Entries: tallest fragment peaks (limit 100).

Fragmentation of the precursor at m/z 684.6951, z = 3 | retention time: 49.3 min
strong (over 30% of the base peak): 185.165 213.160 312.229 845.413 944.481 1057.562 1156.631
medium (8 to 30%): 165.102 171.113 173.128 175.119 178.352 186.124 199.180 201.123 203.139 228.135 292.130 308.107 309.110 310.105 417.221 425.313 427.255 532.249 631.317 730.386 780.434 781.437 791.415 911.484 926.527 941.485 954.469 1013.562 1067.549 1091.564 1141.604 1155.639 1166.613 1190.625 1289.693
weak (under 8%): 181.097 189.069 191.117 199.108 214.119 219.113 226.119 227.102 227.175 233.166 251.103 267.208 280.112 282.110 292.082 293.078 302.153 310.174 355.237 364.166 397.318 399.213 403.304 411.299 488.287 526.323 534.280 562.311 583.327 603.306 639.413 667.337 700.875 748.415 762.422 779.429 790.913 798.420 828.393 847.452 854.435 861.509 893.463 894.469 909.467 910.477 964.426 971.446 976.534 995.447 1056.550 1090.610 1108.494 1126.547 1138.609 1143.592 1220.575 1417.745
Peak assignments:
m/z 403.304: y3 +KKK
m/z 748.415: y6 +TED
m/z 861.509: y7 +I
m/z 976.534: y8 +D
m/z 1091.564: y9 +D
m/z 1190.625: y10 +V
m/z 1289.693: y11 +V
m/z 1417.745: y12 +Q
m/z 790.913: y13++ +Y
m/z 847.452: y14++ +L
m/z 941.485: y16++ +GM
m/z 171.113: b2 +AV
m/z 228.135: b3 +G
m/z 700.875: y12-NH3++
m/z 845.413: b8-NH3
m/z 944.481: b9-NH3
m/z 302.153: int. GML
m/z 791.415: y13++ isotope
Ranked matches:
  AVGMLYQVVDDITEDKKK (0.99)
Chemical formula: C90H150N22O30S | Bonds covered: 12 of 17 | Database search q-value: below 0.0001 | Residues whose order the peaks leave open: A1-V2, T13-D15
Probably mixed in: LVVIVDVVDQNR (2+), giving y1 175.119, b2 213.160, b3 312.229, y3 417.221, b4 425.313, y4 532.249, y5 631.317, y6 730.386, y9 1057.562, y10 1156.631

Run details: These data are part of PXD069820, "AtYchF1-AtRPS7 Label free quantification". The sample was taken from Arabidopsis thaliana. Label-free proteomics of Arabidopsis seedlings overexpressing AtYchF1 or AtRPS7 in their respective knockdown mutant backgrounds. Lines expressing interaction-deficient mutant forms are included to assess the functional significance of the YchF1–RPS7 interaction, with Columbia wild type as a control. The sample: material: whole seedlings; time: 11 days old. The proteins had been digested by trypsin. These are HCD spectra acquired on Orbitrap Fusion Lumos.